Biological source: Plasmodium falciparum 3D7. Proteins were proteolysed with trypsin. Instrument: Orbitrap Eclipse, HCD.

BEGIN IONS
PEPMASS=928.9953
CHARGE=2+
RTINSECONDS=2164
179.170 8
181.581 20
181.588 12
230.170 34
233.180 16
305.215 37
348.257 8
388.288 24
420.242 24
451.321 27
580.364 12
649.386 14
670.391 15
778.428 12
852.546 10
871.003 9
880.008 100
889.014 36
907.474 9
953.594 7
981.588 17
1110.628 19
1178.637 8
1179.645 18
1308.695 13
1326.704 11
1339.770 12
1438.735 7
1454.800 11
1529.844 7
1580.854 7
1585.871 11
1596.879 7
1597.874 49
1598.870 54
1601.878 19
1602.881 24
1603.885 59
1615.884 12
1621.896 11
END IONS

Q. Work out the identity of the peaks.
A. {"451.321": "y1+ +K(+304.21)", "580.364": "y2+ +E", "420.242": "b1+ +(+304.21)-D", "852.546": "b2+ +K(+304.21)", "981.588": "b3+ +E", "1110.628": "b4+ +E", "649.386": "y3-H3PO4+", "778.428": "y4-H3PO4+", "907.474": "y5-H3PO4+", "1339.770": "y6-H3PO4+", "670.391": "y6-H3PO4++", "1179.645": "b5-H3PO4+", "1308.695": "b6-H3PO4+", "953.594": "a3+", "880.008": "precursor-H3PO4++", "305.215": "cleaved tag"}

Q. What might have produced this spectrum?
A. (+304.21)-DK(+304.21)EES(+79.97)EK(+304.21) (confidence 99%)

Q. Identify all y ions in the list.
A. y1 and y2.

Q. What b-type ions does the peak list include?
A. b1, b2, b3 and b4.